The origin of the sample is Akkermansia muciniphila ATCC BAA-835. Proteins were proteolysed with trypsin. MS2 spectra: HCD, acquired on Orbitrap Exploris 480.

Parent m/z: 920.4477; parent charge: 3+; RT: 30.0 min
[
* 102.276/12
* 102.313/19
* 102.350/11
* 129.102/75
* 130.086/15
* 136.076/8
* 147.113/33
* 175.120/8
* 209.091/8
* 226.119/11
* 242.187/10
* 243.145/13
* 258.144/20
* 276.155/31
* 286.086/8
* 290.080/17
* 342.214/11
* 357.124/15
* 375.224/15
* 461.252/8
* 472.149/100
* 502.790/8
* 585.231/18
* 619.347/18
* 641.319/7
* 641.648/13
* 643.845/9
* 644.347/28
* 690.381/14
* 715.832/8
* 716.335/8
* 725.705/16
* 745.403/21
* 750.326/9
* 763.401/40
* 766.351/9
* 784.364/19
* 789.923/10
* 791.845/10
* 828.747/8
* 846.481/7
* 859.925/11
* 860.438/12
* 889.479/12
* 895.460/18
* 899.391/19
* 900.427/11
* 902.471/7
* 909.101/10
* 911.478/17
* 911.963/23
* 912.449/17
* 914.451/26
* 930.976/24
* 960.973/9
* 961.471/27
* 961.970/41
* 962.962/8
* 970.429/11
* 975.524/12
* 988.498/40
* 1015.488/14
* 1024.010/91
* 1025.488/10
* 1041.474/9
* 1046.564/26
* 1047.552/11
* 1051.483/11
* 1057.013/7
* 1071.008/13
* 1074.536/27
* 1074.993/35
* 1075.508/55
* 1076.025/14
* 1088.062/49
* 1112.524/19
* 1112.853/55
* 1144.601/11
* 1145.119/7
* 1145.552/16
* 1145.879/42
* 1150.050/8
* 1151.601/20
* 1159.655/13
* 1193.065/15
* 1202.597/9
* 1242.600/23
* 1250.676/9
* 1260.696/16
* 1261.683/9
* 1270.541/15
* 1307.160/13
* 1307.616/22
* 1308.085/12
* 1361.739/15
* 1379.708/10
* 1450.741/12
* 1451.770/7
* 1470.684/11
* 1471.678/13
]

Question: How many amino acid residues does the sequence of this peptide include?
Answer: 26 residues in total.

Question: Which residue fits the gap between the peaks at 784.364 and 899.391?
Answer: The gap comes to 115.027. The residue that fits is aspartate (D), residue mass 115.027.

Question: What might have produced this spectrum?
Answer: [Gln->pyro-Glu]-QACADLKADAANDQTTLAERAPFVEK
Estimated probability: 0.99

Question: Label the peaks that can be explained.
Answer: 129.102 -> y1-H2O; 130.086 -> y1-NH3; 147.113 -> y1; 242.187 -> int(LK); 258.144 -> y2-H2O; 276.155 -> y2; 286.086 -> b3; 290.080 -> int(CAD); 357.124 -> b4; 375.224 -> y3; 472.149 -> b5; 585.231 -> b6; 619.347 -> y5; 690.381 -> y6; 745.403 -> y13²⁺; 750.326 -> b15²⁺; 766.351 -> b8-H2O; 784.364 -> b8; 791.845 -> b16-H2O²⁺; 846.481 -> y7; 859.925 -> y15²⁺; 895.460 -> y16²⁺; 899.391 -> b9; 914.451 -> precursor-H2O³⁺; 930.976 -> y17²⁺; 970.429 -> b10; 975.524 -> y8; 988.498 -> y18²⁺; 1015.488 -> y19-NH3²⁺; 1024.010 -> y19²⁺; 1041.474 -> b11; 1046.564 -> y9; 1071.008 -> b21²⁺; 1088.062 -> y20²⁺; 1144.601 -> y21²⁺; 1159.655 -> y10; 1193.065 -> b23²⁺; 1242.600 -> b24²⁺; 1260.696 -> y11; 1270.541 -> b13; 1361.739 -> y12

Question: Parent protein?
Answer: SSS sodium solute transporter superfamily (Amuc_0970, B2UQR7), residues 498 to 523.

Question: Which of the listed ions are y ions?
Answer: y1, y2, y3, y5, y6, y7, y8, y9, y10, y11, y12, y13, y15, y16, y17, y18, y19, y20 and y21.

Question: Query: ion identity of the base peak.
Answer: The signal at m/z 472.149 corresponds to b5, namely the first 5 residues (QACAD), charge 1+.

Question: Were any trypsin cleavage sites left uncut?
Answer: Missed after K7 and R20; count 2.